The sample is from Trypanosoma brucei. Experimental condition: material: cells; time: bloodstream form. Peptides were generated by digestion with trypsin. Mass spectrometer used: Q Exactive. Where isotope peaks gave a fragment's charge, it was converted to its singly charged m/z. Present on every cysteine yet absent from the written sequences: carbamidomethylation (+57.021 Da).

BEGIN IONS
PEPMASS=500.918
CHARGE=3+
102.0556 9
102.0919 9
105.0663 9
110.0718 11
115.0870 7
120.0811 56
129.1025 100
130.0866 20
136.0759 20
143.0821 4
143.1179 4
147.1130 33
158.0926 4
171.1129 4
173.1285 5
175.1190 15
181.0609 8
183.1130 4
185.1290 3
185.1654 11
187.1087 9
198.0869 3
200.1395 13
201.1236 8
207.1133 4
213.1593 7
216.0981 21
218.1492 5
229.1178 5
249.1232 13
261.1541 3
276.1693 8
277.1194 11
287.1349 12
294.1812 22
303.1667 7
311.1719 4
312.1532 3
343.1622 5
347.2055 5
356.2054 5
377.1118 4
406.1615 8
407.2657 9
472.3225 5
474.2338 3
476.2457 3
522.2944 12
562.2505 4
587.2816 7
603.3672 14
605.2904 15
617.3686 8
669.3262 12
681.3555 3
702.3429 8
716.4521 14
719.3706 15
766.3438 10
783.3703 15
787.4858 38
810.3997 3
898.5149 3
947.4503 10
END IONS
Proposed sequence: AKFEELNM[+15.9949]DLFK (99%)
Modifications: oxidation on M8; Chemical formula: C68H105N15O21S; Monoisotopic mass: 1499.7330 Da; Intensity explained: 52%; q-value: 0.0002; Residues the ladder does not order: A1-K2
Annotated peaks:
ion	m/z
E immonium	102.06
F immonium	120.08
y1-H2O	129.10
y1-NH3	130.09
y1	147.11
b2-NH3	183.11
b2	200.14
y2-H2O	276.17
y2	294.18
b3	347.21
internal-NM[+15.9949]D	377.11
internal-FEE	406.16
y3	407.27
b4	476.25
y4	522.29
b5-H2O	587.28
b5	605.29
y5	669.33
y6-CH4SO	719.37
y6-NH3	766.34
y6	783.37